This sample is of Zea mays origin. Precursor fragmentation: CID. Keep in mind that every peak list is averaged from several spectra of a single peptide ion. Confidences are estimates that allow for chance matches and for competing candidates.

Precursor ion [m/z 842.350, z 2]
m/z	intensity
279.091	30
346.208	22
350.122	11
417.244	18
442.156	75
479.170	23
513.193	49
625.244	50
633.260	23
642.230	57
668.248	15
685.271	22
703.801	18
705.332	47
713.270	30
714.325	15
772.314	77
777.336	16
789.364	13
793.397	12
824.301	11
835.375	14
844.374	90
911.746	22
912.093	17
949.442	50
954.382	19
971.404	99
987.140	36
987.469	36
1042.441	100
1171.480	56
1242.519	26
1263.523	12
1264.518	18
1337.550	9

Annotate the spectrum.
625.244 [y5]; 772.314 [y6]; 971.404 [y8]; 1042.441 [y9]; 1171.480 [y10]; 1242.519 [y11]; 279.091 [b2]; 442.156 [b3]; 513.193 [b4]; 642.230 [b5]; 713.270 [b6]; 954.382 [y8-NH3]; 824.301 [b7-NH3]; 685.271 [a6]; 479.170 [int DYAE]

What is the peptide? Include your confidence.
YDYAEAQAFYDGDR
Confidence in the match: confident, 99%